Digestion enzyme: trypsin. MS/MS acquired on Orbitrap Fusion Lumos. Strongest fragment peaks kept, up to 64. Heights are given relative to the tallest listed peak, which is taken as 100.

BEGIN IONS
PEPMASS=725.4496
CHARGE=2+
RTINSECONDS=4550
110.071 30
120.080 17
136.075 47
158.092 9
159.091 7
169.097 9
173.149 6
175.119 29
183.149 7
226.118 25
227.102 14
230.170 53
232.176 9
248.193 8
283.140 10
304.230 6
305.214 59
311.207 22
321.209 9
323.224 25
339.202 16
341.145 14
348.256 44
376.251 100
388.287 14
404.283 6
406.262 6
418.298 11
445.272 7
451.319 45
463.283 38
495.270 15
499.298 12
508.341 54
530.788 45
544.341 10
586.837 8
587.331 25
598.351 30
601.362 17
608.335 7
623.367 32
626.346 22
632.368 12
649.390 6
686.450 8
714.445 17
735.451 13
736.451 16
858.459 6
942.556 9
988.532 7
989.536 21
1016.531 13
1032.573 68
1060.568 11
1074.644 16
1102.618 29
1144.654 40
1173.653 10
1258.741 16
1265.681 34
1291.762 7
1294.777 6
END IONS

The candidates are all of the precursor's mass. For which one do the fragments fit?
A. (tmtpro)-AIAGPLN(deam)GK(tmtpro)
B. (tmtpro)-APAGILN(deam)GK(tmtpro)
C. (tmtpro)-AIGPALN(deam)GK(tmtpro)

Answer: B, (tmtpro)-APAGILN(deam)GK(tmtpro).

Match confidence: 99%
Assignments: internal-PAG = 226.118; intact tag = 305.214; internal-PAGI = 339.202; a1 = 348.256; b1 = 376.251; y6-NH3++ = 445.272; y1 = 451.319; y2 = 508.341; b3 = 544.341; b4 = 601.362; y3 = 623.367; a5 = 686.450; b5 = 714.445; y4 = 736.451; b7 = 942.556; y8 = 1074.644